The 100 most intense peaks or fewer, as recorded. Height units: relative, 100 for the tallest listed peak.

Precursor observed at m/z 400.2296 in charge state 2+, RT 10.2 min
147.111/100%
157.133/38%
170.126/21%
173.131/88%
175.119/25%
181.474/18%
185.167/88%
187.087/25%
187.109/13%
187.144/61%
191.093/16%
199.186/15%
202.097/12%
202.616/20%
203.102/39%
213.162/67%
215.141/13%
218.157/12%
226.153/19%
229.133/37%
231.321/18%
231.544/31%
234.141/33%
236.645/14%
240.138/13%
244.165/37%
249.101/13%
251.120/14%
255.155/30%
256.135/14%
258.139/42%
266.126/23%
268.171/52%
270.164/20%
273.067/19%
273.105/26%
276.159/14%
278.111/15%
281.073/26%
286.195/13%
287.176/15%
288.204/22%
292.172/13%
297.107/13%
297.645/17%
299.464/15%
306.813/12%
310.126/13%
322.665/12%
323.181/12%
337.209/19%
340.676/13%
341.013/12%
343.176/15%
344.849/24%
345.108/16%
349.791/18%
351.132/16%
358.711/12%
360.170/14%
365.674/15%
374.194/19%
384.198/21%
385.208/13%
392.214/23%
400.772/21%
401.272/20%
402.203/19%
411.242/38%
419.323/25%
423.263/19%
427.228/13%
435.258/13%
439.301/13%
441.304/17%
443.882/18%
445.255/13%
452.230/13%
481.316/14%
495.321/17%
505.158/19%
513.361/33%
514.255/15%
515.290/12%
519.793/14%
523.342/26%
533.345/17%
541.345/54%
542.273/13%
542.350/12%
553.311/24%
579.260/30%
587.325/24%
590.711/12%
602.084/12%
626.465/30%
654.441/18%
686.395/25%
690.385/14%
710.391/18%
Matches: {"IVPEDVK": 0.90}
Modified residues: none
Matched intensity: 13%
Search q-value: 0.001
Fragment ions: 147.111 y1, 185.167 a2, 213.162 b2, 686.395 y6, 587.325 y5

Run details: Enzymatic digestion was performed using trypsin.